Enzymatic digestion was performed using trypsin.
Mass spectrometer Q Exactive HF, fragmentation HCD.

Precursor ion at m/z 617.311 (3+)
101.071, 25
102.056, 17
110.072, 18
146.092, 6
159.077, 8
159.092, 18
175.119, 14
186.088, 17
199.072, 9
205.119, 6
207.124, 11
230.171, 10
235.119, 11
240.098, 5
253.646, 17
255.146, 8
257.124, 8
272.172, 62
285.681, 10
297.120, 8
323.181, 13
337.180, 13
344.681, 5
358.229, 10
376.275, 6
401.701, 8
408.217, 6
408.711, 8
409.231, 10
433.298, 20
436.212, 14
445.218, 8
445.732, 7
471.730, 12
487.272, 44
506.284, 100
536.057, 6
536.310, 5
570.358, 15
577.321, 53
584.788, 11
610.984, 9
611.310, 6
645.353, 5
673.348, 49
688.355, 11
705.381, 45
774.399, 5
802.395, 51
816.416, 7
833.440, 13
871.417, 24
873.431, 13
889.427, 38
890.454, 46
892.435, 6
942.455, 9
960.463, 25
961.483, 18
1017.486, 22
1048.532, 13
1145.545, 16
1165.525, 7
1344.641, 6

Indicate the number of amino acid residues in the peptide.
Residue count: 14.

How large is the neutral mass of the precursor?
It is 1848.911 Da, since (m/z − 1.00728) × 3 gives that value.

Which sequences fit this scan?
(tmt)-QEWESAGQQAPHPR 99%

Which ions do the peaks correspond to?
101.071 is immonium Q, 102.056 is immonium E, 110.072 is immonium H, 159.077 is internal SA, 159.092 is immonium W, 175.119 is y1, 186.088 is internal GQ, 205.119 is y3²⁺, 207.124 is internal PH-CO, 230.171 is whole tag, 235.119 is internal PH, 253.646 is y4²⁺, 255.146 is y2-NH3, 257.124 is internal QQ, 272.172 is y2, 344.681 is y6-NH3²⁺, 358.229 is b1, 408.711 is y7-NH3²⁺, 409.231 is y3, 445.732 is y8²⁺, 487.272 is b2, 506.284 is y4, 577.321 is y5, 611.310 is parent-H2O³⁺, 645.353 is a3, 673.348 is b3, 688.355 is y6-NH3, 705.381 is y6, 774.399 is a4, 802.395 is b4, 816.416 is y7-NH3, 833.440 is y7, 871.417 is b5-H2O, 873.431 is y8-NH3, 889.427 is b5, 890.454 is y8, 942.455 is b6-H2O, 960.463 is b6, 1017.486 is b7, 1048.532 is y10, 1145.545 is b8, 1344.641 is b10

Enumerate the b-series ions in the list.
b1, b2, b3, b4, b5, b6, b7, b8 and b10.

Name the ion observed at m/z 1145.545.
The peak at m/z 1145.545 is assigned to b8, which represents the first 8 residues (QEWESAGQ), charge 1+.

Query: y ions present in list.
y1, y2, y3, y4, y5, y6, y7, y8 and y10.